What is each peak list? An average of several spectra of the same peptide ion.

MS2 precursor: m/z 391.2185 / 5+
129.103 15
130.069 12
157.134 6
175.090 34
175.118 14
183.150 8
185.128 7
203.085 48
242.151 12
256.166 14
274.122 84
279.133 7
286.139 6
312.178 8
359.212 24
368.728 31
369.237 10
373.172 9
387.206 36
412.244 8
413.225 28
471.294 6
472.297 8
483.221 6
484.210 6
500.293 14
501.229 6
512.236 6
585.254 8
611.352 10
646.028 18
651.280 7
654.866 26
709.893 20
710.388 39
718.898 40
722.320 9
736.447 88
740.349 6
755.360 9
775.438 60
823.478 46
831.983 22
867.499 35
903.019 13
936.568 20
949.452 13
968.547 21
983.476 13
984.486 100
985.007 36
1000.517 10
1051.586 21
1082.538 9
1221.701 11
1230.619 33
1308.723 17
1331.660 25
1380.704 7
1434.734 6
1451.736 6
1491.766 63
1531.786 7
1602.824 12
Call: M[Oxidation]AALIQSGLDLSPIITHR, 99%
PTMs: oxidation on M1
Share of listed intensity explained: 45%
From protein: L-threonine 3-dehydrogenase (tdh, P07913)
Location: 298-315
Order not fixed by the main ion series: G8-L9, P13-I15
Fragment ions: y6+ 736.447; y14++ 775.438; y7+ 823.478; y13++ 718.898; y13-NH3++ 710.388; y16++ 867.499; y6++ 368.728; y3+ 413.225; y12++ 654.866; y15++ 831.983; y9+ 1051.586; y13-H2O++ 709.893; y8+ 936.568; y12+ 1308.723; y1+ 175.118; int(AAL) 256.166; y17++ 903.019; int(IQ) 242.151; y11+ 1221.701; y11++ 611.352; int(SGLD) 373.172; y2+ 312.178; y7++ 412.244; int(AL) 185.128; int(AL-CO) 157.134; int(GLD) 286.139

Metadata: Species sampled: Escherichia coli. Precursor fragmentation: HCD.